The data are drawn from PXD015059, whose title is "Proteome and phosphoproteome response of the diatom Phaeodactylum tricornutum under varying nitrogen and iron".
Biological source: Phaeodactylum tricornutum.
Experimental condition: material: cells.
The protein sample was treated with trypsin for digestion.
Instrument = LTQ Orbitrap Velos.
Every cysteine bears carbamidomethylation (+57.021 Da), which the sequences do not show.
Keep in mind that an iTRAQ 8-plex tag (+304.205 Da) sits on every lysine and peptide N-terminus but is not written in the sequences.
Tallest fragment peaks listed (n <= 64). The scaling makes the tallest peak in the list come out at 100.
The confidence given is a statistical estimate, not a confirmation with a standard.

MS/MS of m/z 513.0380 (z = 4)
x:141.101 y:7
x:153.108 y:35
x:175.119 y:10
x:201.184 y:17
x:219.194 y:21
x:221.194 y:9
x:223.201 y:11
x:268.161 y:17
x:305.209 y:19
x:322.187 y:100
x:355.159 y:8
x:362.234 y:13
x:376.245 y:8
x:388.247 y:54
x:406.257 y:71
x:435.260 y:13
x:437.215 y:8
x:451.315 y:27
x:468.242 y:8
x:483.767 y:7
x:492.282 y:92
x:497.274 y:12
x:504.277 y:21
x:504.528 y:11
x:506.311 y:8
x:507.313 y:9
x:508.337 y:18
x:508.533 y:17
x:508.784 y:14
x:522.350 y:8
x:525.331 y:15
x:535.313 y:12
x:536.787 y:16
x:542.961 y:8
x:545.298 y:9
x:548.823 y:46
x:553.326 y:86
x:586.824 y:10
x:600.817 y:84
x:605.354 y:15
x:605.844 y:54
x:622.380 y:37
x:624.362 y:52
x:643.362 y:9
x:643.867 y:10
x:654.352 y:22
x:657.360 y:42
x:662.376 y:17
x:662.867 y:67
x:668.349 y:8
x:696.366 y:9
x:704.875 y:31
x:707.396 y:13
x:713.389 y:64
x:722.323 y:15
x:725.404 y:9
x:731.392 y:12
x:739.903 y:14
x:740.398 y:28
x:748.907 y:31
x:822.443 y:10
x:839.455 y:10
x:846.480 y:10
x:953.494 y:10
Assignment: TFATNNINKDFR
Est. probability: 99%
Other candidates: n/a
Modified residues: only the fixed ones; Chemical formula: C77[13C]14H145N25[15N]2O26; Theoretical neutral mass: 2048.1264 Da; Precursor mass error: -1.7 ppm; Intensity explained: 60%; Cleavages seen: 11 of 11; From protein: Ribosomal eL28/Mak16 domain-containing protein (PTTT1_LOCUS44588, A0A8J9SD54); Taxon: Phaeodactylum tricornutum
Matched peaks:
y1+ 175.12
whole tag 305.21
y2+ 322.19
b1+ 406.26
y4++ 435.26
y3+ 437.22
y5-NH3++ 483.77
y5++ 492.28
prec-H2O++++ 508.53
prec-NH3++++ 508.78
a2+ 525.33
b2-H2O+ 535.31
y6++ 548.82
b2+ 553.33
y7++ 605.84
b3+ 624.36
y8-NH3++ 654.35
int. NKD 662.38
y8++ 662.87
y9-NH3++ 704.88
b4-H2O+ 707.40
y9++ 713.39
b4+ 725.40
y10-H2O++ 739.90
y10-NH3++ 740.40
y10++ 748.91
y11++ 822.44
b5+ 839.46
b6+ 953.49